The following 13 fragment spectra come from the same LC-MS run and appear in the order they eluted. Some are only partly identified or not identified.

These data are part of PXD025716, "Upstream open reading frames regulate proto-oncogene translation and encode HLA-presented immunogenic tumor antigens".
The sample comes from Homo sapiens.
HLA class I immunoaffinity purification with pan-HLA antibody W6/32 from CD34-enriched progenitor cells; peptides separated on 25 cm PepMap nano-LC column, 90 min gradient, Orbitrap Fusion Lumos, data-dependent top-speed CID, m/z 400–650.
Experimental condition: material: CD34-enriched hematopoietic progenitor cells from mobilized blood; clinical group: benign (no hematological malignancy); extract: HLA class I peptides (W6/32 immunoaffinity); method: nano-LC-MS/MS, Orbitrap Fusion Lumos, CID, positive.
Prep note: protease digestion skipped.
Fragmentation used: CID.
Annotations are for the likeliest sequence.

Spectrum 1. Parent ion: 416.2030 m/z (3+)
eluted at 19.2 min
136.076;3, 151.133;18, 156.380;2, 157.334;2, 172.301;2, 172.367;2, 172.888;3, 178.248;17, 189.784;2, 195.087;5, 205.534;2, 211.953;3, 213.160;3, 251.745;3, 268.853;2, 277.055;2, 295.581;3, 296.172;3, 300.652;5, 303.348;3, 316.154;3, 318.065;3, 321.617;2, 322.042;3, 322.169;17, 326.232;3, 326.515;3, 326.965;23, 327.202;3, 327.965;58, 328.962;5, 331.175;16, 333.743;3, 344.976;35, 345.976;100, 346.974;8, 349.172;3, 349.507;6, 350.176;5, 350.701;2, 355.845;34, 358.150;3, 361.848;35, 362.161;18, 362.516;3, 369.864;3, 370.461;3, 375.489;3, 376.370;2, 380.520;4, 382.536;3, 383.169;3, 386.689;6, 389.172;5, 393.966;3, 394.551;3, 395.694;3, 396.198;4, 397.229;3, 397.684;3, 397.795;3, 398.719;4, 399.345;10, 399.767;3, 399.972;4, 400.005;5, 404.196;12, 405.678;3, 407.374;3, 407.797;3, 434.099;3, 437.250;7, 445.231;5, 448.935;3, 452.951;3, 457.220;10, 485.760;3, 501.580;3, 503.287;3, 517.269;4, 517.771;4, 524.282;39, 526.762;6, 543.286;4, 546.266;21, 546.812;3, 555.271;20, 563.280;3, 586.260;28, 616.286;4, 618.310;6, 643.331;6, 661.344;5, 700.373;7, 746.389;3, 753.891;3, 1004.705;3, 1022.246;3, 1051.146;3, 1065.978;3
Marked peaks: 136.076 Imm-Y, 195.087 b2, 322.169 y5-H2O^2, 331.175 y5^2, 358.150 b3, 362.161 b6^2, 386.689 y6-H2O^2, 395.694 y6^2, 405.678 b7^2, 437.250 y3, 445.231 y7^2, 457.220 b4, 524.282 y4, 526.762 y8^2, 546.266 y9-H2O^2, 555.271 y9^2, 586.260 b5, 643.331 y5-H2O, 661.344 y5
Interpretation: HGYVEHSVRY, probability 99%

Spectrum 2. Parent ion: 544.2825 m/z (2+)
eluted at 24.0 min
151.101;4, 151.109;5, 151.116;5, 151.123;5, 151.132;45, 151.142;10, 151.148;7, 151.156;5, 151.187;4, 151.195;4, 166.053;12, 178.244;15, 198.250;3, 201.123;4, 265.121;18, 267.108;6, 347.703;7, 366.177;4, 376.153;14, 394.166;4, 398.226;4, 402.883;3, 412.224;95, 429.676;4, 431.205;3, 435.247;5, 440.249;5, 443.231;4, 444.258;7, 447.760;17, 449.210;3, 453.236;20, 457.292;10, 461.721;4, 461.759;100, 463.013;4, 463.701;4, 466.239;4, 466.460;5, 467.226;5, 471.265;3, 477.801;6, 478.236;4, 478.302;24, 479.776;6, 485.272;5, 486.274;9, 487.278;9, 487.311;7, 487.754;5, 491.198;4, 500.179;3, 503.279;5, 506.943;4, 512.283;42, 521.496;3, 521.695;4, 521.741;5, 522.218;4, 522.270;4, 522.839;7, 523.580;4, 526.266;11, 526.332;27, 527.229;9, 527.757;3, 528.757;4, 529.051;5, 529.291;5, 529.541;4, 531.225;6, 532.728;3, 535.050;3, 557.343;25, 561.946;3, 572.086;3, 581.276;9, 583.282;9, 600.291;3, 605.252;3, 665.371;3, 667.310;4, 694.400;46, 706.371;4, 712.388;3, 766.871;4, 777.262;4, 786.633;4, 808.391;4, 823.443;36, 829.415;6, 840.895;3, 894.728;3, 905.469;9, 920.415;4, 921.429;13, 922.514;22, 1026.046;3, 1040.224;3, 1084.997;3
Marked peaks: 166.053 y1, 201.123 y2-CH4SO, 265.121 y2, 267.108 internal HE, 347.703 b6^2, 366.177 internal HEV, 376.153 y3-H2O, 394.166 y3, 412.224 b7^2, 444.258 b4, 461.759 b8^2, 467.226 y4-CH4SO, 512.283 p-CH4SO^2, 531.225 y4, 557.343 b5, 694.400 b6, 823.443 b7, 922.514 b8
Interpretation: TRSVLHEVM[Oxidation], probability 99%

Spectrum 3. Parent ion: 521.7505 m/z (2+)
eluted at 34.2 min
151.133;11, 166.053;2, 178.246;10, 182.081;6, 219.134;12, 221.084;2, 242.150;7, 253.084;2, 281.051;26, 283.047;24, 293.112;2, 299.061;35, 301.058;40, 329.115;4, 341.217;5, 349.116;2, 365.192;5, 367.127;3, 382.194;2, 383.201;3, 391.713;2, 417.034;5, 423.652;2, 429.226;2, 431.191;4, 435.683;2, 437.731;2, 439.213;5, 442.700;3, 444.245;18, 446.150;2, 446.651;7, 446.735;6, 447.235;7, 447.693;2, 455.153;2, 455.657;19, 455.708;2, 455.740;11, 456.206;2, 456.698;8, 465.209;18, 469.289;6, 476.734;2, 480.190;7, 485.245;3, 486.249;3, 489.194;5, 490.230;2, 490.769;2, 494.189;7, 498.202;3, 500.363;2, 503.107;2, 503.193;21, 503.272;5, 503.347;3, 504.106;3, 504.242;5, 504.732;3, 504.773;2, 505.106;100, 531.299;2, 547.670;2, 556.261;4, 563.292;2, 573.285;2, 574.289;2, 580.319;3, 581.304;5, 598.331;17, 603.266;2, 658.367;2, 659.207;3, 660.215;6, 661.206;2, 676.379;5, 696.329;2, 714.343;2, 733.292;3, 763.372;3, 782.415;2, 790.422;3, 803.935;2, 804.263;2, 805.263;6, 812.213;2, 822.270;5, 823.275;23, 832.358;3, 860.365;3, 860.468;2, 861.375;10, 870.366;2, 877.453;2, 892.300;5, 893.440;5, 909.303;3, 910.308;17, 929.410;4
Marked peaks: 166.053 y1, 253.084 y2, 349.116 y3-H2O, 365.192 b3, 367.127 y3, 563.292 b5, 658.367 b6-H2O, 676.379 b6, 790.422 b7, 877.453 b8
Interpretation: NHIPTINSM[Oxidation], probability 65%
Likely interfering peptide: QRLAEPSQL/2 at m/z 521.29, with 444.245 y4, 469.289 b4, 573.285 y5, 598.331 b5, 782.415 b7

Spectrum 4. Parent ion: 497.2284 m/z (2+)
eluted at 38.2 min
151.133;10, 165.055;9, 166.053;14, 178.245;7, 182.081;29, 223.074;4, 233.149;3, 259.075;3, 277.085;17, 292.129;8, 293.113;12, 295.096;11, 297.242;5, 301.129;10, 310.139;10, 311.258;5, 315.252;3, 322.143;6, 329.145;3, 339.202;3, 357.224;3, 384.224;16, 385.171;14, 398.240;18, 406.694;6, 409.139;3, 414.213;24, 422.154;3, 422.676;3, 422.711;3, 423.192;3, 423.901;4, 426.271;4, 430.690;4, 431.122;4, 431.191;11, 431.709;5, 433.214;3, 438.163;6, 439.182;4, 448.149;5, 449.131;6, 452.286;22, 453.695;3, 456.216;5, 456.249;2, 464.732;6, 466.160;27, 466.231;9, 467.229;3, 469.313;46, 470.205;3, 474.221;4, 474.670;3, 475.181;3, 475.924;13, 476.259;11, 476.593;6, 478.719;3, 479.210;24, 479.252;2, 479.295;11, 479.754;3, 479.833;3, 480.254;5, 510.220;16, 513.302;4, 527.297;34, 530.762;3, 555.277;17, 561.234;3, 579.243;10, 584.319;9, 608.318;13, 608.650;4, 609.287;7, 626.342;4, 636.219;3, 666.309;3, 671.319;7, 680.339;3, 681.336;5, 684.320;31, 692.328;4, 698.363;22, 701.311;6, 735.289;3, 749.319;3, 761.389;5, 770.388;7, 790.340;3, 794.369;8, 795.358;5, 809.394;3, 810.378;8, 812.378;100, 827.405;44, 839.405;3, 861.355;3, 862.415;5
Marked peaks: 182.081 y1, 292.129 y2-H2O, 293.113 y2-NH3, 310.139 y2, 329.145 internal AEQ, 385.171 b4, 422.154 y3-NH3, 439.182 y3, 466.231 b5-H2O, 510.220 y4, 555.277 b6, 609.287 y5, 666.309 b7-H2O, 684.320 b7, 794.369 b8-H2O, 795.358 b8-NH3, 812.378 b8
Interpretation: SPAEVAEQY, probability 99%
Likely interfering peptide: YHILGNEM[Oxidation]/2 at m/z 496.73, with 166.053 y1, 295.096 y2, 301.129 b2, 409.139 y3, 414.213 b3, 466.160 y4, 527.297 b4, 579.243 y5, 584.319 b5, 692.328 y6, 698.363 b6, 827.405 b7

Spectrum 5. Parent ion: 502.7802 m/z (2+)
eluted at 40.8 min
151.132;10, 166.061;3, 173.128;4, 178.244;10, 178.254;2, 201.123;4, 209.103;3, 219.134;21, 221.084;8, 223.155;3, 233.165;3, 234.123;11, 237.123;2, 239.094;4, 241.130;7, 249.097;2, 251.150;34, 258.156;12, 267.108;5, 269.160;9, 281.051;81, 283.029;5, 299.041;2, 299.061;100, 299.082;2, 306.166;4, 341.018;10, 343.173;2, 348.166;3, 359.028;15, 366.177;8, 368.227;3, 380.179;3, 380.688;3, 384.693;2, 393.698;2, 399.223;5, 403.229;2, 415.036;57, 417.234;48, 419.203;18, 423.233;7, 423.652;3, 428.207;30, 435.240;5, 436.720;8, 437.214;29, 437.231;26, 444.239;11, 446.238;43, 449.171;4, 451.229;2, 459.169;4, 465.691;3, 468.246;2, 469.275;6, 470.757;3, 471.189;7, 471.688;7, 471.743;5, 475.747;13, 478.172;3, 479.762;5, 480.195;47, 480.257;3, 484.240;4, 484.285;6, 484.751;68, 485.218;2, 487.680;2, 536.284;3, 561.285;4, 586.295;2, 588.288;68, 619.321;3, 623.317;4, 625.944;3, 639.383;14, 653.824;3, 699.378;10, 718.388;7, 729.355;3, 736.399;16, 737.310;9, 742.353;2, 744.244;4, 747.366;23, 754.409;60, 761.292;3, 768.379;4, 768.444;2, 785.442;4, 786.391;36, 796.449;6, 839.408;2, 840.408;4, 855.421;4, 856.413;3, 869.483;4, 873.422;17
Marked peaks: 223.155 a2, 251.150 b2, 269.160 y2, 348.166 b3-H2O, 366.177 b3, 368.227 y3, 437.231 b8^2, 446.238 y8^2, 469.275 y4, 536.284 b5, 619.321 b6-H2O, 639.383 y6, 718.388 b7-H2O, 736.399 b7, 754.409 y7
Interpretation: IHDGLTVHL, probability 99%

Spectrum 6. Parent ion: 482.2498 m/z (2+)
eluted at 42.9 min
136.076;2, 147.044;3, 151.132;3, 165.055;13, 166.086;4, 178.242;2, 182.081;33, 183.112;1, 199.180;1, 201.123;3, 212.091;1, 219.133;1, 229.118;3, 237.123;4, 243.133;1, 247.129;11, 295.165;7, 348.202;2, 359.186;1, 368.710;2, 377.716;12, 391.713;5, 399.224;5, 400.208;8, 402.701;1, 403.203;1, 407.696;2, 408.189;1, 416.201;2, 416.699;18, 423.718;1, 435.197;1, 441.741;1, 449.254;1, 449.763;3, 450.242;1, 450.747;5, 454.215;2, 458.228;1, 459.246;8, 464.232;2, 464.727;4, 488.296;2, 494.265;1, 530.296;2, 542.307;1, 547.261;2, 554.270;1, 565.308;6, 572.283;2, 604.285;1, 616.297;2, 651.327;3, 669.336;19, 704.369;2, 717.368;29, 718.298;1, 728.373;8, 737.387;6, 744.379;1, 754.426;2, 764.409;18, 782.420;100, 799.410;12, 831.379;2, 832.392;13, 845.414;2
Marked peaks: 136.076 Imm-Y, 182.081 y1, 295.165 y2, 348.202 b3, 391.713 b7^2, 416.699 y7-H2O^2, 449.254 b4, 458.228 y3, 616.297 y5, 651.327 b6-H2O, 669.336 b6, 754.426 a7, 764.409 b7-H2O, 782.420 b7, 832.392 y7-H2O
Interpretation: LPHTGYIY, probability 95%

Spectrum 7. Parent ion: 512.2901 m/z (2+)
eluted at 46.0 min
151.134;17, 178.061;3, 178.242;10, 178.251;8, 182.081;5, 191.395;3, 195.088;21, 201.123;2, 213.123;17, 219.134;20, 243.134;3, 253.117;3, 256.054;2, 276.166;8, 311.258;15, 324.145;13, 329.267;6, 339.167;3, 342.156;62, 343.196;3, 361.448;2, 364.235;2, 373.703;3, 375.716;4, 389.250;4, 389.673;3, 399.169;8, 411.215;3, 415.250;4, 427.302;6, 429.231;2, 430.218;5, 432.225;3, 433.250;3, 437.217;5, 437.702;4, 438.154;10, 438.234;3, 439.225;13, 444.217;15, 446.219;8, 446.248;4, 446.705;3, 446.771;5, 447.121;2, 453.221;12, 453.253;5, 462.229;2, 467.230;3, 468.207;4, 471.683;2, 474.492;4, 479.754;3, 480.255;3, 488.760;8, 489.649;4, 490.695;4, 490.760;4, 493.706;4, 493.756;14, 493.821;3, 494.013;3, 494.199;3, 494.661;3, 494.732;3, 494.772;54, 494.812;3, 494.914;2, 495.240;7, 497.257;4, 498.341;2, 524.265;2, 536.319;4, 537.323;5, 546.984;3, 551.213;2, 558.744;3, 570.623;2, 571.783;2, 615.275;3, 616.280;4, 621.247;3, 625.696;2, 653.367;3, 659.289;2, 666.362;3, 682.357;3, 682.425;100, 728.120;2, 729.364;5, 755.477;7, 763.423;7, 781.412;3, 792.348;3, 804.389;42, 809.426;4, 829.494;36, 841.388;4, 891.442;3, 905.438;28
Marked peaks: 195.088 b2, 324.145 b3-H2O, 342.156 b3, 415.250 y7^2, 438.234 b8-NH3^2, 498.341 y4, 682.425 y6, 829.494 y7
Interpretation: GHFPSPIRL, probability 90%

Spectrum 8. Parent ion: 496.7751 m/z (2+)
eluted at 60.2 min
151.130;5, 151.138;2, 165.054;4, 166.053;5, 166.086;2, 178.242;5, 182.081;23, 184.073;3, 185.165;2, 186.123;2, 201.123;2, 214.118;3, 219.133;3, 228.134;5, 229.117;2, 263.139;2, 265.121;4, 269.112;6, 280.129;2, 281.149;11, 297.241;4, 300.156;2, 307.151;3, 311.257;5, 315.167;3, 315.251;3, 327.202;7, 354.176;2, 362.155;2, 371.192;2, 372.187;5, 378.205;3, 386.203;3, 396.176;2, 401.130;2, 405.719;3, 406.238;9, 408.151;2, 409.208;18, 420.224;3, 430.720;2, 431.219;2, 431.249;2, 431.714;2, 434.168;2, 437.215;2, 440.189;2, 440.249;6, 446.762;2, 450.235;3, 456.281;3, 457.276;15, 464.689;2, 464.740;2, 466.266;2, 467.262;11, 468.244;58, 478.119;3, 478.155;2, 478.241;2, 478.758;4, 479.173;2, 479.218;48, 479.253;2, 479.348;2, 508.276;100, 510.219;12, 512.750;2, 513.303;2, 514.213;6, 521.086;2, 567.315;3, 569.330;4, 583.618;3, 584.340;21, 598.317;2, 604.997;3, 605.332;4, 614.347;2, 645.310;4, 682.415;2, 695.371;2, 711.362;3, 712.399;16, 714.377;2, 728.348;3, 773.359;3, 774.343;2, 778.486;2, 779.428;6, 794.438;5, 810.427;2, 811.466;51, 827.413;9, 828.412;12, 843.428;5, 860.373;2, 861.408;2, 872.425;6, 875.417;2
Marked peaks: 182.081 y1, 186.123 a2, 201.123 internal VT, 214.118 b2, 228.134 internal VQ, 263.139 y2-H2O, 281.149 y2, 315.167 b3, 327.202 internal VQV, 354.176 b4-H2O, 372.187 b4, 409.208 y3, 467.262 b5-H2O, 468.244 b5-NH3, 508.276 y4, 567.315 b6-NH3, 584.340 b6, 695.371 b7-NH3, 712.399 b7, 779.428 y7, 794.438 b8-NH3, 811.466 b8
Interpretation: NVTGIVQVY, probability 99%

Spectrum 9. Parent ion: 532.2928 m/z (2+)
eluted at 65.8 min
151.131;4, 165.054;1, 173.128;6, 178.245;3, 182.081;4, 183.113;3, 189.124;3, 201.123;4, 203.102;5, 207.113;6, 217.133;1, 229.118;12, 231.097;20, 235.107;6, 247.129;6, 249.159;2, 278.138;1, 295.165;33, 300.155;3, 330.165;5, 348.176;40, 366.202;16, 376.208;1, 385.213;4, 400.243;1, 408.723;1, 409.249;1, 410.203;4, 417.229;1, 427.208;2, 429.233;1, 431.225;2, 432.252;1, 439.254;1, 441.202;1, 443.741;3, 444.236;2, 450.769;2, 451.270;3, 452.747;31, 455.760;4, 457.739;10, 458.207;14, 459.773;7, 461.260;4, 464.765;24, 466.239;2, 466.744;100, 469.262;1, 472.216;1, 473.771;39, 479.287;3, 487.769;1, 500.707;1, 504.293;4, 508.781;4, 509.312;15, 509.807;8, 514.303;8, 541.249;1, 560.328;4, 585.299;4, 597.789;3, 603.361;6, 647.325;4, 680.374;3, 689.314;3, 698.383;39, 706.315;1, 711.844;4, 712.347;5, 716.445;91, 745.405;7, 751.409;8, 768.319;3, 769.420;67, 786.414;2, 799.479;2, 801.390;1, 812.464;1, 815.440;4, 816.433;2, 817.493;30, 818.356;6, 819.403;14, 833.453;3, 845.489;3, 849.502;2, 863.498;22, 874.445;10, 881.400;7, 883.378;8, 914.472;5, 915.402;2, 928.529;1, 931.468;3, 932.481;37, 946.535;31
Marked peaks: 295.165 y2, 300.155 internal ADL, 366.202 y3, 376.208 b7-H2O^2, 385.213 b7^2, 457.739 b8-H2O^2, 466.744 b8^2, 472.216 b4, 479.287 y4, 585.299 b5, 680.374 b6-H2O, 698.383 b6, 751.409 b7-H2O, 769.420 b7, 914.472 b8-H2O, 932.481 b8
Interpretation: ERADLIAYL, probability 90%; or EARDLIAYL, probability 5%
The peaks leave doubt about the order of one residue pair.
Likely interfering peptide: SLFRVITEV/2 at m/z 532.31, with 201.123 b2, 247.129 y2, 348.176 y3, 461.260 y4, 504.293 b4, 560.328 y5, 603.361 b5, 716.445 b6, 817.493 b7, 863.498 y7, 946.535 b8

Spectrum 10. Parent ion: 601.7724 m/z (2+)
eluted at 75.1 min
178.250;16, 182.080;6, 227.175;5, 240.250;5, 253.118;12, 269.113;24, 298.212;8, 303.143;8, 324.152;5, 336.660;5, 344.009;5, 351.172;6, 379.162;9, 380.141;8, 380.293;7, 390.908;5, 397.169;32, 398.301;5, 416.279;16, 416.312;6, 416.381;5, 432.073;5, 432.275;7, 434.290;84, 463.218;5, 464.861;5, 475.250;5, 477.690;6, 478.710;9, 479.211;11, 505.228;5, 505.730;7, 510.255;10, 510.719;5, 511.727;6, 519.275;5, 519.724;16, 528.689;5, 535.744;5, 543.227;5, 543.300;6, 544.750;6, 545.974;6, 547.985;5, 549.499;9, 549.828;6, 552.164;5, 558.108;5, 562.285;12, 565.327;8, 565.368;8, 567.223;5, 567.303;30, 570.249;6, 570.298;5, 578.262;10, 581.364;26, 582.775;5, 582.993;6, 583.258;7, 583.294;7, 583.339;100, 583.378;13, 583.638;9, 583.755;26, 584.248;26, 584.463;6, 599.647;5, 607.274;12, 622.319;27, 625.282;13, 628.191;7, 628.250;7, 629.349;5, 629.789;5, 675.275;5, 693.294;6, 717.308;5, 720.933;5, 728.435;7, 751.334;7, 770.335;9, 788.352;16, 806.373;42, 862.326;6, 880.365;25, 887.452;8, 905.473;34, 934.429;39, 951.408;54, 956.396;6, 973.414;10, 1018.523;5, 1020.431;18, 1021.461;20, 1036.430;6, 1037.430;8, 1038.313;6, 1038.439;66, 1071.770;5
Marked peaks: 182.080 y1, 269.113 y2, 379.162 y3-H2O, 380.141 y3-NH3, 397.169 y3, 510.255 y4, 578.262 b4, 607.274 y5-H2O, 625.282 y5, 675.275 b5-H2O, 693.294 b5, 770.335 y6-H2O, 788.352 y6, 806.373 b6, 934.429 b7, 1021.461 b8
Interpretation: EVWYDIQSY, probability 99%

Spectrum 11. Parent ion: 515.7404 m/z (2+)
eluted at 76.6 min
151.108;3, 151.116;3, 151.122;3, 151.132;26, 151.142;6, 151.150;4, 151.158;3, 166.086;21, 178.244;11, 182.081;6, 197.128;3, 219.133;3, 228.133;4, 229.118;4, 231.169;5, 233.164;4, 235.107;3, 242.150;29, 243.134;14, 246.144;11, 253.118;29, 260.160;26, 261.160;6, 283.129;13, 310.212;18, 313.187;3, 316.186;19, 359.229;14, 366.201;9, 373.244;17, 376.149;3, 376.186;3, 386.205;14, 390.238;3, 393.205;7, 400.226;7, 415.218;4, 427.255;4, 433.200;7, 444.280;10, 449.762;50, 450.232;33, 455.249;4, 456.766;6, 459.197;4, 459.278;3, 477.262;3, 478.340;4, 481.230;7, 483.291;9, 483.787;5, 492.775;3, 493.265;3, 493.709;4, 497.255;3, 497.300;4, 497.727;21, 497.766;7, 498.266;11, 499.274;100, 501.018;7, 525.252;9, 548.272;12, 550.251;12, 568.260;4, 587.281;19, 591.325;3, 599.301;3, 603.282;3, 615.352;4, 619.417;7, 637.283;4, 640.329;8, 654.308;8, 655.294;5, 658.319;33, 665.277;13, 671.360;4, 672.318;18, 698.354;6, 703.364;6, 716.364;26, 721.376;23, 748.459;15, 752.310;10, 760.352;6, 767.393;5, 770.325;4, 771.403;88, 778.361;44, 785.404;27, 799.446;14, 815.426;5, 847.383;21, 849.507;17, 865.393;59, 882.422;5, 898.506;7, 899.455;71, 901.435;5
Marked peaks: 166.086 y1, 233.164 a2, 235.107 y2-H2O, 253.118 y2, 261.160 b2, 366.201 y3, 376.186 b3, 481.230 y4, 550.251 b5, 568.260 y5, 637.283 y6-H2O, 655.294 y6, 665.277 b6, 752.310 y7-H2O, 760.352 b7-H2O, 770.325 y7, 778.361 b7, 847.383 b8-H2O, 865.393 b8
Interpretation: IFDSSDLSF, probability 99%
Likely interfering peptide: LPVPVLETY/2 at m/z 515.80, with 182.081 y1, 283.129 y2, 310.212 b3, 525.252 y4, 619.417 b6, 721.376 y6, 748.459 b7, 849.507 b8

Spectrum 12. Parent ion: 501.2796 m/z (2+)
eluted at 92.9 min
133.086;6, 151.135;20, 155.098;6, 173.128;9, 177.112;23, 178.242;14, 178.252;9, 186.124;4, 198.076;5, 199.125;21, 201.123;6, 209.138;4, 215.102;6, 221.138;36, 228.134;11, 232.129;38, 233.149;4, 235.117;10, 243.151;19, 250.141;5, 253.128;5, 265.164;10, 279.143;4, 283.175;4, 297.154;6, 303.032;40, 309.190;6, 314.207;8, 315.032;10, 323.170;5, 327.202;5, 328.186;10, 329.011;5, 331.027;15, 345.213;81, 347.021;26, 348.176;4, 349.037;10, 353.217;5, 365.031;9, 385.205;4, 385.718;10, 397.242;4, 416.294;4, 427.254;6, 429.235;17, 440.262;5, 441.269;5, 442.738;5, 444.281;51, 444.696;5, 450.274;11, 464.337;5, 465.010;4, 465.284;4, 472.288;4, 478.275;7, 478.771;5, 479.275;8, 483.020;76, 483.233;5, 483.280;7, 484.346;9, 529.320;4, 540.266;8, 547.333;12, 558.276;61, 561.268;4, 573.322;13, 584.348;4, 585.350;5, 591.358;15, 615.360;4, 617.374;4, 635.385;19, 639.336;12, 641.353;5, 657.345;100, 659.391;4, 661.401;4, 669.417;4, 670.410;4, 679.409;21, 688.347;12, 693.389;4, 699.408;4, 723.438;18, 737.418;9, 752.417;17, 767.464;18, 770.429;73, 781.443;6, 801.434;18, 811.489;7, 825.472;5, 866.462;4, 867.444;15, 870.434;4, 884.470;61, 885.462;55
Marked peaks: 173.128 a2, 201.123 b2, 215.102 y2-NH3, 228.134 internal LN, 232.129 y2, 314.207 b3, 327.202 y3-H2O, 328.186 y3-NH3, 345.213 y3, 427.254 y4-NH3, 429.235 b4, 444.281 y4, 540.266 b5-H2O, 558.276 b5, 573.322 y5, 639.336 b6-H2O, 657.345 b6, 688.347 y6, 752.417 b7-H2O, 770.429 b7, 801.434 y7, 866.462 b8-H2O, 867.444 b8-NH3, 884.470 b8
Interpretation: SLLDEVLNV, probability 99%

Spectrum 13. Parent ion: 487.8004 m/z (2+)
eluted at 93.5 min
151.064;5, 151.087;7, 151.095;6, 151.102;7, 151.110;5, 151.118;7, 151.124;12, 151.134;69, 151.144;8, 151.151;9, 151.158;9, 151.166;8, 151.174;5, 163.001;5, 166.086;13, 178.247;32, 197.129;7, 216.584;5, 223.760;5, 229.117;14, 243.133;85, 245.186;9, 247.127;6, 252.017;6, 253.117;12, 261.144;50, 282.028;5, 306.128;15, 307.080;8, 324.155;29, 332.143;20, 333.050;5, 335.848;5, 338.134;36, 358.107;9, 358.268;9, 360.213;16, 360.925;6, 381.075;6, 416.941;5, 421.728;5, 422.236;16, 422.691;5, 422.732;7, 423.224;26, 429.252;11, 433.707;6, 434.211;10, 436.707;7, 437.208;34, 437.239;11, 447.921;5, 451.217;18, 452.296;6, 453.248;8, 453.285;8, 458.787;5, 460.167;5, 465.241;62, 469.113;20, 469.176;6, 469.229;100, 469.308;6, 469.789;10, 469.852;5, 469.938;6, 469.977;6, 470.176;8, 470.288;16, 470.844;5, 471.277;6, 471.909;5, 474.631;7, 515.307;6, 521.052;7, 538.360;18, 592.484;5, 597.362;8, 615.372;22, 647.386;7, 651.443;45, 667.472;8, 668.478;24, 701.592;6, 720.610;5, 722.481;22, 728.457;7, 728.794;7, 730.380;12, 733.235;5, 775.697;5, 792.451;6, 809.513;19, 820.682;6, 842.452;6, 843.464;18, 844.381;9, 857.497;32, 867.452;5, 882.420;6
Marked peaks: 166.086 y1, 253.117 y2, 324.155 y3, 437.239 y4, 538.360 b5, 651.443 b6, 722.481 b7, 809.513 b8
Interpretation: LPITLIASF, probability 90%
Likely interfering peptide: SLISTILEV/2 at m/z 487.79, with 247.127 y2, 360.213 y3, 615.372 b6, 728.457 b7, 857.497 b8